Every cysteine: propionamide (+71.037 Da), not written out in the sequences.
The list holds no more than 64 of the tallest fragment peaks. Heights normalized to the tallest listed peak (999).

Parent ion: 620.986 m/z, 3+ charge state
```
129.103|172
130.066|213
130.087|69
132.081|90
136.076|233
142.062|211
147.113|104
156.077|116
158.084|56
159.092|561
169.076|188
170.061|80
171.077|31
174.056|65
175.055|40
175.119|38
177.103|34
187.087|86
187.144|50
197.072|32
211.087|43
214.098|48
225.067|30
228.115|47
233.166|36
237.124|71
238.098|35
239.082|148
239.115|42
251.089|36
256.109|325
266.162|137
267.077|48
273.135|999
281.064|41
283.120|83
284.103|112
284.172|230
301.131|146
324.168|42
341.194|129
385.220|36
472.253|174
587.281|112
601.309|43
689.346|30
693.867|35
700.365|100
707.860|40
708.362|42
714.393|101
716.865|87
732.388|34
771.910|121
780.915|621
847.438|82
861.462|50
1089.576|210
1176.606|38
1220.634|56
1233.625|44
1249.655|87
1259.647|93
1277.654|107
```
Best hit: NWPSRPYLFLDSTHK, probability 0.99
Modified residues: none; Formula: C87H125N23O23; Cleavages seen: 10 of 14; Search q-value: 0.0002; Source protein: Unconventional myosin-Ib (MYO1B, O43795); Residues the ladder does not order: N1-W2, S4-R5, P6-L8
Explained peaks: y1 +K at 147.113 | y2 +H at 284.172 | y3 +T at 385.220 | y4 +S at 472.253 | y5 +D at 587.281 | y6 +L at 700.365 | y7 +F at 847.438 | y10 +PYL at 1220.634 | y12++ +SR at 732.388 | y13++ +P at 780.915 | b2 +NW at 301.131 | y1-H2O at 129.103 | y1-NH3 at 130.087 | y2-H2O at 266.162 | y4-NH3++ at 228.115 | y13-H2O++ at 771.910 | b2-H2O at 283.120 | b2-NH3 at 284.103 | a2 at 273.135 | internal TH at 239.115 | internal PSR at 341.194 | internal PSRPY at 601.309 | internal PSRPYL at 714.393 | immonium Y at 136.076 | immonium W at 159.092

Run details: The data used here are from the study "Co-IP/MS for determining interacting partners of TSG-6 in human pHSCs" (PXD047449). Sample origin: Homo sapiens. Conditions of this sample: material: primary hepatic stellate cells; treatment: vehicle (PBS); time: 1 h; extract: anti-His tag co-immunoprecipitation. Enzymatic digestion was performed using trypsin. Spectra from Orbitrap Fusion, fragmentation method HCD.